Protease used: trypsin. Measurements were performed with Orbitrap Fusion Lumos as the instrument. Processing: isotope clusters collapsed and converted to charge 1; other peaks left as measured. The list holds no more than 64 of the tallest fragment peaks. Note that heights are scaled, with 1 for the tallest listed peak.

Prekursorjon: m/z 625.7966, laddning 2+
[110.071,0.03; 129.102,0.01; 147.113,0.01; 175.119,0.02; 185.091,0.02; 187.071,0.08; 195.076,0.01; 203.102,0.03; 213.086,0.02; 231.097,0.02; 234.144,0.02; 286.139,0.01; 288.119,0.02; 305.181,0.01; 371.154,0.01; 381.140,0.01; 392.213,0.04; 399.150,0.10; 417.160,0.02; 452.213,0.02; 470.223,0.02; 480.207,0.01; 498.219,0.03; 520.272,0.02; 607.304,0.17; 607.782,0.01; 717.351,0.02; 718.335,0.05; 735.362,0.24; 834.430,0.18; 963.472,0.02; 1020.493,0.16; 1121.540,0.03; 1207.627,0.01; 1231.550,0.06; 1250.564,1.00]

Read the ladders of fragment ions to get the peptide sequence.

The neutral mass of the precursor (m/z 625.7966, 2+) is 1249.579 Da.

Beginning at water plus a proton (19.018), read the y ions from the C-terminus:
y1 147.113: +128.095 = K
y2 234.144: +87.031 = S
y3 305.181: +71.037 = A
y4 392.213: +87.032 = S
y5 520.272: +128.059 = Q
y6 607.304: +87.032 = S
y7 735.362: +128.058 = Q
y8 834.430: +99.068 = V
y9 963.472: +129.042 = E
y10 1020.493: +57.021 = G
y11 1121.540: +101.047 = T
Taking the last y ion from MH+ leaves 129.05 = E

The b ions, taken from the N-terminus, build up from a proton (1.007):
b2 231.097: +230.090 = perhaps E + T, or M + V (order unknown)
b3 288.119: +57.022 = G
b4 417.160: +129.041 = E

matched_peptide = ETGEVQSQSASK; calculated_mass = 1249.579 Da.

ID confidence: near certain
Annotation: y1 +K (147.113), y2 +S (234.144), y3 +A (305.181), y4 +S (392.213), y5 +Q (520.272), y6 +S (607.304), y7 +Q (735.362), y8 +V (834.430), y9 +E (963.472), y10 +G (1020.493), y11 +T (1121.540), b2 +ET (231.097), b3 +G (288.119), b4 +E (417.160), y1-H2O (129.102), y7-H2O (717.351), y7-NH3 (718.335), b2-H2O (213.086), b4-H2O (399.150), b5-H2O (498.219), a2 (203.102), internal GE (187.071), internal GEV (286.139)